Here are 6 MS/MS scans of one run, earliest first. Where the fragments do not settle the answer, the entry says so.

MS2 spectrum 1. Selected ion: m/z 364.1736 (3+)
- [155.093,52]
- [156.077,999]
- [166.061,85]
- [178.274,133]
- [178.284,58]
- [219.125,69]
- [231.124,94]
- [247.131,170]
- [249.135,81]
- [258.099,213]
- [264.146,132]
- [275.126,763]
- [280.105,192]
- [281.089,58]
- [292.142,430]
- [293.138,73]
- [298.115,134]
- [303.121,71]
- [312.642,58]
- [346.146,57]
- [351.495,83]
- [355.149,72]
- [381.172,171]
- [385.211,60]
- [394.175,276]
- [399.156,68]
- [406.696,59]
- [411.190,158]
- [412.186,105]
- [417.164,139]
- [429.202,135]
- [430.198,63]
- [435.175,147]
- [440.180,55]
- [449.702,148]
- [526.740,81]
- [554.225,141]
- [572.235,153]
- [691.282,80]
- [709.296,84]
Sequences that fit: no reliable match

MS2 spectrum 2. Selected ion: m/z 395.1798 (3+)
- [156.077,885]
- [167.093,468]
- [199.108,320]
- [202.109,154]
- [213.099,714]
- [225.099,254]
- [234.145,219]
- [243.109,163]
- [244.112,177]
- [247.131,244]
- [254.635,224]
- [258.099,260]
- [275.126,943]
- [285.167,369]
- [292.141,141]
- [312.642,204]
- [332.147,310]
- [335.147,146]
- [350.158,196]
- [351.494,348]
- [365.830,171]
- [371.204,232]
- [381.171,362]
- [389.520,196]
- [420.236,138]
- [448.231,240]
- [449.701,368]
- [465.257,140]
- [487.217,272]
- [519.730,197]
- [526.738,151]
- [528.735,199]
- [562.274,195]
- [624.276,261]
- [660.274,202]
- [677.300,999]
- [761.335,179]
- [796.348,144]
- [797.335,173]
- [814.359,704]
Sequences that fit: unknown
A peptide near this m/z would explain some peaks: RQYNDHHSK/3 at m/z 395.52, with y2 at 234.145, b2 at 285.167, y3 at 371.204, b3 at 448.231, b4 at 562.274, b5 at 677.300, b6 at 814.359

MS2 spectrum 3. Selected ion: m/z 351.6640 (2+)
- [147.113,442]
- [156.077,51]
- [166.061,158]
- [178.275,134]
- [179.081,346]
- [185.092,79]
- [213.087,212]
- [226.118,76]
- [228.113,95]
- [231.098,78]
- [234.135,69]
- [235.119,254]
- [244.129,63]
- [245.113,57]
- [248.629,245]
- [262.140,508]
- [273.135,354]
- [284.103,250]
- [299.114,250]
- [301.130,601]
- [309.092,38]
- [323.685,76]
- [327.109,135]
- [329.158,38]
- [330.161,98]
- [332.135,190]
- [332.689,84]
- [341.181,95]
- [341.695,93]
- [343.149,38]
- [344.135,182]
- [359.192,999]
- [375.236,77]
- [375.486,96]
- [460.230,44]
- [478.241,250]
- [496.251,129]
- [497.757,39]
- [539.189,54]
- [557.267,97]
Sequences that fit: unidentified

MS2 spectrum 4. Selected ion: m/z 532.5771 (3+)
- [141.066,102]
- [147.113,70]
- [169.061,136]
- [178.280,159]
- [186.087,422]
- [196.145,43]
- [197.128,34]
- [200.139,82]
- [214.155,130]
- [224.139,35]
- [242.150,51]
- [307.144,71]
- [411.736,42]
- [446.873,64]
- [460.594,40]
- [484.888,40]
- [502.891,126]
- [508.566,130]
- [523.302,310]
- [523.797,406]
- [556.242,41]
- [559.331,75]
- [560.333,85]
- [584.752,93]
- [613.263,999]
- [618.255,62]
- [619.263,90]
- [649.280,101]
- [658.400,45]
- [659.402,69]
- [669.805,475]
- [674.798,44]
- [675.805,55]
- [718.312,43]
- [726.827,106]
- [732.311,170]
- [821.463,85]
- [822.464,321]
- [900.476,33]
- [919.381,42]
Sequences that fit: unassigned

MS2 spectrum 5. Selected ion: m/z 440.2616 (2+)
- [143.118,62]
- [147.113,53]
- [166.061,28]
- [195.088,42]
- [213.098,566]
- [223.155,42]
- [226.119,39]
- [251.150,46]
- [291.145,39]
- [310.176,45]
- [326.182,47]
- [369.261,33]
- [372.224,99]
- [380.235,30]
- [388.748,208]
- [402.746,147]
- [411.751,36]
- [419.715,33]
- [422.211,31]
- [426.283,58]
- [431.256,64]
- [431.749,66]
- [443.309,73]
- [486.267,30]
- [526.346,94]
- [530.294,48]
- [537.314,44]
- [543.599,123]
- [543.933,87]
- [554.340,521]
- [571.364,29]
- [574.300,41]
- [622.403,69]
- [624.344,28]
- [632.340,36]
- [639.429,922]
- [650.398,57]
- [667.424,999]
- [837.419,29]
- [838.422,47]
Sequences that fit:
* RVSSFRK, 65%
Interpreted peaks: y1 at 147.113, b3-NH3 at 326.182, precursor-H2O 2+ at 431.256, precursor-NH3 2+ at 431.749, y4 at 537.314, y5 at 624.344

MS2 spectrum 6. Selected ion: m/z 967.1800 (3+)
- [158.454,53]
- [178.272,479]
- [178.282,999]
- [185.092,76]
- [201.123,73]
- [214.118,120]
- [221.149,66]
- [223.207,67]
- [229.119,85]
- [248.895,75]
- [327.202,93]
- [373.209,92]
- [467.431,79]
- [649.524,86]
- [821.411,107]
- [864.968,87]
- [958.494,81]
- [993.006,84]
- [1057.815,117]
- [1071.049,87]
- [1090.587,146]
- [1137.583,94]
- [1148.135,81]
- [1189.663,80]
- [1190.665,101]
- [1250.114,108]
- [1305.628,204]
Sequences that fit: none found

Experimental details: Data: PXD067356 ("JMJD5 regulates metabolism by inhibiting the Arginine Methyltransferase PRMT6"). The study's record names Homo sapiens and Mus musculus. Experimental condition: genotype: JMJD5 catalytically dead mutant. For digestion, trypsin was used. Setup: Orbitrap Fusion Lumos, HCD.